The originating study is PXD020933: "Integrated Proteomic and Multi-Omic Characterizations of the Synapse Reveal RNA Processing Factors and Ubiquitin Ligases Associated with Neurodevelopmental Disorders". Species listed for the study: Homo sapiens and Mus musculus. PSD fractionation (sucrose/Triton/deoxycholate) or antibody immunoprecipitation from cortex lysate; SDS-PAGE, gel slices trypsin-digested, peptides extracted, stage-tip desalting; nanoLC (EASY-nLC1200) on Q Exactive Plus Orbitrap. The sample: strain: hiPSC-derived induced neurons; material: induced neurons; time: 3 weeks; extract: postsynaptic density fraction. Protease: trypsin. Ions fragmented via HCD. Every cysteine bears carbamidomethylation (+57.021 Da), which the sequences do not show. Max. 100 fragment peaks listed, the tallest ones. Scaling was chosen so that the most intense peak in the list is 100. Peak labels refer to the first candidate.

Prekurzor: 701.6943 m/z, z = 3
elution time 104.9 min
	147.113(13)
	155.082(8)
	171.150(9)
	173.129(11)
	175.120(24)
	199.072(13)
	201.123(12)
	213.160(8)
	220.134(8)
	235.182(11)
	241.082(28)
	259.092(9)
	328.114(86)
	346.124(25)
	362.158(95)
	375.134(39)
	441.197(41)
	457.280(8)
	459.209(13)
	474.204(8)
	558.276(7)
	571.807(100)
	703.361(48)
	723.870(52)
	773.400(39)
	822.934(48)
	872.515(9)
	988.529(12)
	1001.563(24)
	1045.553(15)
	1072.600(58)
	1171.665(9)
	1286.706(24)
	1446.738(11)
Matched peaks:
175.120 y1+ +R
872.515 y7+
1001.563 y8+ +E
1072.600 y9+ +A
1171.665 y10+ +V
1286.706 y11+ +D
1446.738 y12+ +C
723.870 y12++
773.400 y13++ +V
822.934 y14++ +V
259.092 b2+ +[Acetyl]-SE
346.124 b3+ +S
459.209 b4+ +L
558.276 b5+ +V
241.082 b2-H2O+
328.114 b3-H2O+
441.197 b4-H2O+
173.129 internal-SL-CO
201.123 internal-SL
213.160 internal-LV
375.134 internal-VCD
474.204 internal-VVCD
Best candidate: [Acetyl]-SESLVVCDVAEDLVEKLR (0.99)
Mods: acetylation on the N-terminus
Calculated monoisotopic mass: 2102.0565 Da
Precursor error: +2.2 ppm
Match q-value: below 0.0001